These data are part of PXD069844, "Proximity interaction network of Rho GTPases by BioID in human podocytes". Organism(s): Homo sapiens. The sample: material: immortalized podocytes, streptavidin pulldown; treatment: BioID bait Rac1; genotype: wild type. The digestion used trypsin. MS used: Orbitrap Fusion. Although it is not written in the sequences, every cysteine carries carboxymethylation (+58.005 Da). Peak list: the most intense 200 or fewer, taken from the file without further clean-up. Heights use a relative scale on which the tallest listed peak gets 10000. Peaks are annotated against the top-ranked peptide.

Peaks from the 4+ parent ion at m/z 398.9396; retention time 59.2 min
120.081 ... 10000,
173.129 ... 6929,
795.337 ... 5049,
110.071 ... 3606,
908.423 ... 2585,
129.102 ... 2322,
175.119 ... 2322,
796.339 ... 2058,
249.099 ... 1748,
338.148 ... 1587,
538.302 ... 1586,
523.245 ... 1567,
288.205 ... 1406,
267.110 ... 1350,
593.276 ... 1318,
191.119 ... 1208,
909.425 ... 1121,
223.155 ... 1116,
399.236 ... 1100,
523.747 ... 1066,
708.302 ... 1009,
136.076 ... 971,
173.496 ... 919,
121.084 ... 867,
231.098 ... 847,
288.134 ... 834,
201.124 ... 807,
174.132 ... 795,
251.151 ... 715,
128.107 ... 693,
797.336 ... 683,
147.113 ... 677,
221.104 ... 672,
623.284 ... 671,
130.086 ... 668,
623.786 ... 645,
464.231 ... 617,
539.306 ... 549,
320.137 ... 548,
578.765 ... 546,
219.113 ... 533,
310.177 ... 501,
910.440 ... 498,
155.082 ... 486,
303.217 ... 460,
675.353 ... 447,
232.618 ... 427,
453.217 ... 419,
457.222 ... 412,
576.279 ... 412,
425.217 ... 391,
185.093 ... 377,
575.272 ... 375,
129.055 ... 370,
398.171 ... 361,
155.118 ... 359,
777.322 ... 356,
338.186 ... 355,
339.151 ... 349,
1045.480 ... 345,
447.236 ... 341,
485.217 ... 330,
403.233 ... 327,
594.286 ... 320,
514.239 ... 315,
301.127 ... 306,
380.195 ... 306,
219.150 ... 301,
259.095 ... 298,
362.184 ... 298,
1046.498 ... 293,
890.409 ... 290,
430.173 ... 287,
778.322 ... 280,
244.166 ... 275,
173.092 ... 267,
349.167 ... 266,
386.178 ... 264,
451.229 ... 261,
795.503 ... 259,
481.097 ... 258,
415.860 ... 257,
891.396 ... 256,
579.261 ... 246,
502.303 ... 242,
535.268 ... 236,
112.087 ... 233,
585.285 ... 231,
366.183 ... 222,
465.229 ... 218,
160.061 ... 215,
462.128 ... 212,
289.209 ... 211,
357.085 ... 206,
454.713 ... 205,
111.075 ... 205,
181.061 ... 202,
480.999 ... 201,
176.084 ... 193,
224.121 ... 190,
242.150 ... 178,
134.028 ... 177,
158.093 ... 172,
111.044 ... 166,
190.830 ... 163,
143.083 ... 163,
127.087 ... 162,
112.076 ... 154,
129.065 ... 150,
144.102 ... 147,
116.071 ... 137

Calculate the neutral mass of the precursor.
With 1.00728 as the proton mass, (m/z − 1.00728) × 4 = 1591.729 Da.

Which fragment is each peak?
175.119 y1, 303.217 y2, 464.231 y3, 232.618 y3^2, 593.276 y4, 708.302 y5, 795.337 y6, 908.423 y7, 454.713 y7^2, 1045.480 y8, 523.245 y8^2, 349.167 y8^3, 623.284 y10^2, 415.860 y10^3, 201.124 b2, 158.093 y1-17, 575.272 y4-18, 288.134 y4-18^2, 777.322 y6-18, 890.409 y7-18, 891.396 y7-17, 514.239 y8-18^2, 578.765 y9-18^2, 173.129 a2, 191.119 internal FA-28, 219.113 internal FA, 223.155 internal HI-28, 249.099 internal EH-18, 251.151 internal HI, 267.110 internal EH, 320.137 internal AEH-18, 338.148 internal AEH, 338.186 internal HIS, 362.184 internal EHI-18, 380.195 internal EHI, 485.217 internal FAEH, 110.071 imm H, 112.087 imm R-17, 120.081 imm F, 111.075 imm H iso1, 121.084 imm F iso1, 174.132 a2 iso1, 339.151 internal AEH iso1, 523.747 y8^2 iso1, 579.261 y9-18^2 iso1, 623.786 y10^2 iso1, 778.322 y6-18 iso1, 796.339 y6 iso1, 797.336 y6 iso2, 909.425 y7 iso1

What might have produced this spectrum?
1. TVFAEHISDECKR (confidence 99%)